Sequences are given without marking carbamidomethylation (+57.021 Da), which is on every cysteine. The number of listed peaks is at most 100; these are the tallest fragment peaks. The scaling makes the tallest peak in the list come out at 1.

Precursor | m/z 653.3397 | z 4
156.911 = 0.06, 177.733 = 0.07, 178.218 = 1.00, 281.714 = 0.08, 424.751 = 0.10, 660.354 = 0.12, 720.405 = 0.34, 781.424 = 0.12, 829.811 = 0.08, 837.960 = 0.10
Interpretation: YKDGTELELK[GG]ENDIKPLTSFR
How sure: 0.80
Other candidates: YK[GG]DGTELELKENDIKPLTSFR (0.05)
These differ only in where the modification sits.
Species: Homo sapiens
Marked peaks for the first candidate: 424.751 -> y7²⁺, 660.354 -> y11²⁺, 720.405 -> y6, 781.424 -> y12²⁺, 837.960 -> y13²⁺

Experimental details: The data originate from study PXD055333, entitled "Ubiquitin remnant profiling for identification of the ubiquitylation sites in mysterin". Taxon: Homo sapiens. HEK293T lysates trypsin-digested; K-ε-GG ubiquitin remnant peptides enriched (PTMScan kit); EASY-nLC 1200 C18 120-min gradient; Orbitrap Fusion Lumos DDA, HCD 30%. The sample: strain: HEK293T; material: cells; genotype: mysterin RING finger and RZ finger mutant (H4014N/H4509A) overexpression; extract: K-ε-GG ubiquitin remnant peptide enrichment. The protease here was trypsin. Fragmentation was carried out by HCD, with Orbitrap Fusion Lumos as the instrument.